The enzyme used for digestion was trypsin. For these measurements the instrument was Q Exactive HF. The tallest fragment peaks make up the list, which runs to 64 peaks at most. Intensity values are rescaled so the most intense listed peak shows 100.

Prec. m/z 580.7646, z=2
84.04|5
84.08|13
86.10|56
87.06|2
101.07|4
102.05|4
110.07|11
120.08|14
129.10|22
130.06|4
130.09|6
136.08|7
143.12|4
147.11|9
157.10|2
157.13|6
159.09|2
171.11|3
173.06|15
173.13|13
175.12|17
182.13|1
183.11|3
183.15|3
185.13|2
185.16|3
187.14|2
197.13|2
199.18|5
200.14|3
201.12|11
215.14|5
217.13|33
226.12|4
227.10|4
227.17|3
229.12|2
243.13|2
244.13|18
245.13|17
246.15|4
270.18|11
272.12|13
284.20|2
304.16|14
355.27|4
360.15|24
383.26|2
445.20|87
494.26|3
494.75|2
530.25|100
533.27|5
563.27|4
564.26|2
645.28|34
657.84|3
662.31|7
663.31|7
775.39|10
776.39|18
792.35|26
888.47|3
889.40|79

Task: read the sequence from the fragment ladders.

A precursor at m/z 580.7646 with charge 2+ means a neutral mass of 1159.515 Da.

Take water plus a proton (19.018) as the start and read the y series from the C-terminus:
y1 175.12: +156.10 = R
y2 304.16: +129.04 = E
y4 530.25: +226.09 = maybe E + P; order not shown
y5 645.28: +115.03 = D
y6 792.35: +147.07 = F
y7 889.40: +97.05 = P
From the final y ion to the whole peptide (MH+): 271.12 = maybe D + R; order not shown

The b ladder begins at 1.007 (a proton) and is read from the N-terminus:
b2 173.06: +172.05 = maybe D + G; order not shown
b3 272.12: +99.06 = V

Partial sequence: (172.05 Da)VPFD(226.09 Da)ER.

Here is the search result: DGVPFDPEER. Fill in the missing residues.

Gap 172.05 -> DG (172.048)
Gap 226.09 -> PE (226.095)
The whole peptide comes to 1159.515 Da, against 1159.515 measured.

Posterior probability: 99%
Peak identities:
ion	m/z
y4	530.25
y7^2	445.20
y7	889.40
y5	645.28
int PF-CO	217.13
y6	792.35
int PFD	360.15
a3	244.13
int PF	245.13
y1	175.12
b2	173.06
y2	304.16
F immonium	120.08
b3	272.12
E-H2O immonium	84.04
E immonium	102.05
int PE	227.10
int VP	197.13
Apparently also in the isolation window: VGIILETGEAR (2+, m/z 579.33): b2 157.10, y2 246.15, b3 270.18, b4 383.26, y5 533.27, y6 662.31, y7 775.39, y8 888.47